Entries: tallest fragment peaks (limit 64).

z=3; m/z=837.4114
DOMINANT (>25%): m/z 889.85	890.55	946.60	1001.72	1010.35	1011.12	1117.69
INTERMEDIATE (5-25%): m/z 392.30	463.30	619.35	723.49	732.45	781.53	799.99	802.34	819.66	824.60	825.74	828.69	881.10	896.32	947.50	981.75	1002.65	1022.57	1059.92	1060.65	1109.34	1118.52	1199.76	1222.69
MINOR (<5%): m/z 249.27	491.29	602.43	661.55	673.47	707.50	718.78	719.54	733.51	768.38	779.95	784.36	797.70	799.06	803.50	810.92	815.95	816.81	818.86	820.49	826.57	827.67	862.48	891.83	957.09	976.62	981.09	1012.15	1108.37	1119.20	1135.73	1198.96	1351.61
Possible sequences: {"LYDVQIENVDLQLEN[Deamidated]NYRDR": "weak", "LYDVQIENVDLQLENN[Deamidated]YRDR": "very weak", "LYDVQIENVDLQ[Deamidated]LENNYRDR": "very weak"}
The doubt is over which residue is modified.
Peak labels under the best match: y5 723.49; y10++ 661.55; y11++ +D 718.78; y12++ +V 768.38; y13++ +N 825.74; y14++ +E 889.85; y15++ +I 946.60; y16++ +Q 1010.35; y17++ +V 1059.92; y18++ +D 1117.69; y19+++ +Y 799.99; b3 +LYD 392.30; b4 +V 491.29; b5 +Q 619.35; b6 +I 732.45; y16-H2O++ 1001.72; a2 249.27; b6 isotope 733.51

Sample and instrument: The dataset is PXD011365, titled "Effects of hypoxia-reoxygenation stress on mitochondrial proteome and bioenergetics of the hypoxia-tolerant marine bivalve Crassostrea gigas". The sample analysed here came from Magallana gigas. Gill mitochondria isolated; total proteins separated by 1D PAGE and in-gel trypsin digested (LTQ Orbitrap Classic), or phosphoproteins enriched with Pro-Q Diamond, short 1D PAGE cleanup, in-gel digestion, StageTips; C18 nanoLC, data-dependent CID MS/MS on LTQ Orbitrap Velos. Recorded for this sample: material: gill mitochondria; extract: phosphoprotein-enriched mitochondrial proteins. The enzyme used for digestion was trypsin. The fragmentation method was CID. Fragments were measured at unit resolution, so match them within 0.5 m/z.